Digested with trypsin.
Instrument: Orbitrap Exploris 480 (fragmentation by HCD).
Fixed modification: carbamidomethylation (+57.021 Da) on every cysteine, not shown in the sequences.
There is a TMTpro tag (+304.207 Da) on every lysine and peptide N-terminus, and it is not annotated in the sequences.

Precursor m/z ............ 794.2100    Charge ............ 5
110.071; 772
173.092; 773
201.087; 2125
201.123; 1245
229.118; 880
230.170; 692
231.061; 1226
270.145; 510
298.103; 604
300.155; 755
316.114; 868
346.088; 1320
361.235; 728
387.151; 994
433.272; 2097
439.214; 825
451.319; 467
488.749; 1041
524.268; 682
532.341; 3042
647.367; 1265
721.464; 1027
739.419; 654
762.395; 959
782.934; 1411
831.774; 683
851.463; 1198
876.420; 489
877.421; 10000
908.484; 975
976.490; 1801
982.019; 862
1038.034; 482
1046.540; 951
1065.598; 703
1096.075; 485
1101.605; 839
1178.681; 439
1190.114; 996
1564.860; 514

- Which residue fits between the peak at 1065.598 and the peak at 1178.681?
  Gap of 113.083 observed, consistent with residue mass 113.084 for leucine or isoleucine (L/I).

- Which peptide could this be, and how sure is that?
    GAVDDDVAEADIISTVEFNHSGELLATGDKGGR (confidence 99%)

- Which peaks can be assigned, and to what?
  imm H: 110.071
int. AT: 173.092
int. AE: 201.087
int. IS: 201.123
int. DI: 229.118
int. DD: 231.061
int. EAD-H2O: 298.103
int. VAE: 300.155
int. EAD: 316.114
int. DDD: 346.088
y4 2+: 361.235
int. AEAD: 387.151
b2: 433.272
b3: 532.341
b4: 647.367
y4: 721.464
y12 2+: 739.419
b5: 762.395
y13 2+: 782.934
y14 2+: 851.463
b6: 877.421
y15 2+: 908.484
b7: 976.490
y16 2+: 982.019
y17-NH3 2+: 1038.034
y17 2+: 1046.540
y8: 1065.598
y18 2+: 1096.075
y9: 1178.681
y20 2+: 1190.114
y13: 1564.860